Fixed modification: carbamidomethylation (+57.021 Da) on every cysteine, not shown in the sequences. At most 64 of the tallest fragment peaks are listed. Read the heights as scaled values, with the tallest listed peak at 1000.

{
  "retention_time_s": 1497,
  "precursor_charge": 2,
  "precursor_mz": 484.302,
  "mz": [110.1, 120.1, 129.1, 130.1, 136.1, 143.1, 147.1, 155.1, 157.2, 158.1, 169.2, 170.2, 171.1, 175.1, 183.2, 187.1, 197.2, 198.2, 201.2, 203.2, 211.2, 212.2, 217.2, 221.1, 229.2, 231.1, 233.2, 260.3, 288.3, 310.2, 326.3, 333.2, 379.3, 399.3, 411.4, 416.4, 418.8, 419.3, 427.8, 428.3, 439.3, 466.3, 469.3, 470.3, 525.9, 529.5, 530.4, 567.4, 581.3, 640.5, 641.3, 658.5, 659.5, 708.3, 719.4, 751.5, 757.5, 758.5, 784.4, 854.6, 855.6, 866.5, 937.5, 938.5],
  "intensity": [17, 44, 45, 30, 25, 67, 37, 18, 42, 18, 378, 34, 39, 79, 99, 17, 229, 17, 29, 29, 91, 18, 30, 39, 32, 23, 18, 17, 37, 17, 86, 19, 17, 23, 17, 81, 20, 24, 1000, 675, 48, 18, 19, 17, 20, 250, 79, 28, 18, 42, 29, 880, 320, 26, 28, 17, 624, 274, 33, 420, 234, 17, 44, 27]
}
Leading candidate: IPVELQIR
Match probability: 99%
Other possibilities: none found
Mods: none; Molecular formula: C44H78N12O12; Calculated mass: 966.5862 Da; Share of listed intensity explained: 65%; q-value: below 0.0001; Species: Nitrosopumilus maritimus; Precursor neutral mass: 966.589 Da
Peak assignments: 175.1 [y1], 288.3 [y2], 416.4 [y3], 529.5 [y4], 658.5 [y5], 757.5 [y6], 854.6 [y7], 427.8 [y7 2+], 211.2 [b2], 439.3 [b4], 157.2 [y1-H2O], 399.3 [y3-NH3], 640.5 [y5-H2O], 183.2 [a2], 530.4 [y4 M+1], 659.5 [y5 M+1], 758.5 [y6 M+1], 855.6 [y7 M+1]

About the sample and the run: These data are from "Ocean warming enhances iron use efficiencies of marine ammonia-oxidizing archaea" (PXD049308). The sample analysed here came from Nitrosopumilus maritimus SCM1. Recorded for this sample: strain: SCM1; material: whole cells; medium: trace metal clean medium with 1 mM ammonia. Digestion of the proteins employed trypsin. Data were collected on Orbitrap Fusion. Fragment m/z values are accurate only to about 0.5.